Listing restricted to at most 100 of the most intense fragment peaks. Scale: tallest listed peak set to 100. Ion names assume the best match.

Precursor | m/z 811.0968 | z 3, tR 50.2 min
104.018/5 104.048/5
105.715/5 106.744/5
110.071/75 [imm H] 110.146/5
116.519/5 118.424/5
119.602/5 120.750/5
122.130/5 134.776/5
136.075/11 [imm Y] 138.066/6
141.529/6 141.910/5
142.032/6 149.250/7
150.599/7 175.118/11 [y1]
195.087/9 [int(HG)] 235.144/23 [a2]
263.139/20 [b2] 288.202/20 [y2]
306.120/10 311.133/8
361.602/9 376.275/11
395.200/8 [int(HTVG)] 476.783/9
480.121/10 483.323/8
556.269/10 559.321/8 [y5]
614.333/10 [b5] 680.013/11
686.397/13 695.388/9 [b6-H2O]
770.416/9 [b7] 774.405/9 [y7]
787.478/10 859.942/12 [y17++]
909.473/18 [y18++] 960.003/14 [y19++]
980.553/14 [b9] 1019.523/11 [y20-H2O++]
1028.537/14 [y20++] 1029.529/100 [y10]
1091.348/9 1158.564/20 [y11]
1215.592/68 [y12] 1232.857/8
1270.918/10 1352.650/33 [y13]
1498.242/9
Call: YVIHTVGPIVHGEPSASQAAELR (99%)
Modifications: none
Molecular formula: C108H171N31O33
Error: +1.2 ppm
Share of listed intensity explained: 69%
Bond coverage: 15 of 22
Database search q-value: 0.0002
From protein: Macro domain-containing protein (MACROD1, A0ABI8AKX7)
Precursor neutral mass: 2430.269 Da

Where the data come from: Taxon: Felis catus. The sample was digested using trypsin. The instrument in this experiment was Orbitrap Fusion Lumos.